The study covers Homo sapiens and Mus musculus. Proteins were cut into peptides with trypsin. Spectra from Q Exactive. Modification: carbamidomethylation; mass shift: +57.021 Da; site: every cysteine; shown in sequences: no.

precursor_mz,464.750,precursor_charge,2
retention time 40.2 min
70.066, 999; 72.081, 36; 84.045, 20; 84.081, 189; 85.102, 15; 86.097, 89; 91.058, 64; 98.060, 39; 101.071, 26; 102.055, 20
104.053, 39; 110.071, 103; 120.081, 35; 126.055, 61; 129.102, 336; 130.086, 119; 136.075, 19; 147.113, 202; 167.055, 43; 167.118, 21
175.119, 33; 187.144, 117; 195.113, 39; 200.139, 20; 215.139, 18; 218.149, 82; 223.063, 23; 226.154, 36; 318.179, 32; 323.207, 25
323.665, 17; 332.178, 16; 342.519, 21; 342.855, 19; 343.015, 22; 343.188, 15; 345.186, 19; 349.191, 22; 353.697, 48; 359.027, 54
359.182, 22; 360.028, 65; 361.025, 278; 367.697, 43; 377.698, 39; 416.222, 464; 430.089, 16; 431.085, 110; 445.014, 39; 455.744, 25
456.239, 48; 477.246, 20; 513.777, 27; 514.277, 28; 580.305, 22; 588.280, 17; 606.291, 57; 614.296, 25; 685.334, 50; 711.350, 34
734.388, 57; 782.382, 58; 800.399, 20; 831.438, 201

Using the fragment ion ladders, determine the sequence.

Taking the precursor at m/z 464.750 with its charge of 2+, we get a neutral mass of 927.485 Da.

y ladder, starting at 19.018 for water plus a proton, read from the C-terminus:
y1 147.113: +128.095 = K
y2 218.149: +71.036 = A
y3 349.191: +131.042 = M
y4 477.246: +128.055 = Q
y5 606.291: +129.045 = E
y6 734.388: +128.097 = K
y7 831.438: +97.050 = P
Difference between MH+ and the last y ion: 97.05 = P

b ions read from the N-terminal end; the starting point is a proton (1.007):
b2 195.113: +194.106 = perhaps P + P
b3 323.207: +128.094 = K
b5 580.305: +257.098 = a gap that may be A + W, or C(+57.02) + P, or E + Q (this step gives no order)
b6 711.350: +131.045 = M
b7 782.382: +71.032 = A
From: last b ion; to: whole peptide (MH+ - H2O); difference: 128.10 = K

The matched sequence, PPKEQMAK, has a theoretical mass of 927.485 Da.

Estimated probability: 0.99
Ion assignments:
y1+ +K: 147.113
y2+ +A: 218.149
y3+ +M: 349.191
y4+ +Q: 477.246
y5+ +E: 606.291
y6+ +K: 734.388
y6++: 367.697
y7+ +P: 831.438
y7++: 416.222
b2+ +PP: 195.113
b3+ +K: 323.207
b5+ +EQ: 580.305
b6+ +M: 711.350
b7+ +A: 782.382
y1-H2O+: 129.102
y1-NH3+: 130.086
y2-H2O+: 200.139
y5-H2O+: 588.280
y6-NH3++: 359.182
a2+: 167.118
precursor-H2O++: 455.744
precursor-NH3++: 456.239
internal PK: 226.154
internal PKEQM: 614.296
internal PKEQMA: 685.334
imm. P: 70.066
imm. E-H2O: 84.045
imm. K-NH3: 84.081
imm. Q: 101.071
imm. E: 102.055
imm. M: 104.053